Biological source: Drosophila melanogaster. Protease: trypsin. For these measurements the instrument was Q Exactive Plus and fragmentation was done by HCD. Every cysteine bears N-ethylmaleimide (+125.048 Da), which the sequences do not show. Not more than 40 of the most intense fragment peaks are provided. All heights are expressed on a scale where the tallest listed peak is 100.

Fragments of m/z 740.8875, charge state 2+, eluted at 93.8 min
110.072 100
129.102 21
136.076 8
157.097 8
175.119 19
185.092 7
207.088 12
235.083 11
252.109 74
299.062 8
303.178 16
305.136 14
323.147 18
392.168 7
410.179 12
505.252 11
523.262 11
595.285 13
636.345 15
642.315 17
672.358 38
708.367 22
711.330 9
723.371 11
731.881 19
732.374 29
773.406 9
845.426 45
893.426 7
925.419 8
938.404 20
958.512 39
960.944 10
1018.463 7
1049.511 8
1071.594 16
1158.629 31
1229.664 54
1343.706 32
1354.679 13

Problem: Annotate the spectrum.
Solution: 175.12: y(1) +R | 303.18: y(3) +GA | 595.29: y(5) +YE | 708.37: y(6) +L | 845.43: y(7) +H | 958.51: y(8) +L | 1071.59: y(9) +I | 1158.63: y(10) +S | 1229.66: y(11) +A | 1343.71: y(12) +N | 672.36: y(12)^2 | 252.11: b(2) +HN | 323.15: b(3) +A | 410.18: b(4) +S | 523.26: b(5) +I | 636.35: b(6) +L | 773.41: b(7) +H | 235.08: b(2)-17 | 305.14: b(3)-18 | 392.17: b(4)-18 | 505.25: b(5)-18 | 731.88: parent-18^2 | 732.37: parent-17^2 | 110.07: imm. H | 136.08: imm. Y

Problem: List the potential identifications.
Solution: HNASILHLYEGAR [99%]

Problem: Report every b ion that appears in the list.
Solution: b2, b3, b4, b5, b6 and b7.

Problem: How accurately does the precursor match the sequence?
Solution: By calculation the m/z is 740.8864, which means an error of +1.5 ppm.